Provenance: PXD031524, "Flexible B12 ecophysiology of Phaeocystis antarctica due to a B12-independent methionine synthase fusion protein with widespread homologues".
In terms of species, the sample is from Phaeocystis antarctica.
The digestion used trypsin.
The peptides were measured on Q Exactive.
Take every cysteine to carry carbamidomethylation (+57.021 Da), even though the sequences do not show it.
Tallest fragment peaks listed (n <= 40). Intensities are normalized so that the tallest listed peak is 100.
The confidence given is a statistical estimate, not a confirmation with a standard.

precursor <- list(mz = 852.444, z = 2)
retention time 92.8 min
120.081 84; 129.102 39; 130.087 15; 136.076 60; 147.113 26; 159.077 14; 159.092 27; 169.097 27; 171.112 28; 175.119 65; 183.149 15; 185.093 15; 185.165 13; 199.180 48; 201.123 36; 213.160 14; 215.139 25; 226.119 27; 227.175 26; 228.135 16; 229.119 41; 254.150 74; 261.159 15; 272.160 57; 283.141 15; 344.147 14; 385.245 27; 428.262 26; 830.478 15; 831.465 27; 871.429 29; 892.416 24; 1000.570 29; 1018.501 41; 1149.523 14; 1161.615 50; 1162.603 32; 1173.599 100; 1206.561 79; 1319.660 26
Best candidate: ILSALGMFEENAPVGR, 0.99
Mods: none | Bond coverage: 7 of 15 | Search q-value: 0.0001 | Organism: Phaeocystis antarctica | Precursor neutral mass: 1702.873 Da
Fragment ions: 120.081 (imm(F)), 1206.561 (y11), 254.150 (internal PVG), 175.119 (y1), 272.160 (internal LSA), 199.180 (a2), 1018.501 (y9), 871.429 (y8), 385.245 (b4), 227.175 (b2), 428.262 (y4), 283.141 (internal NAP)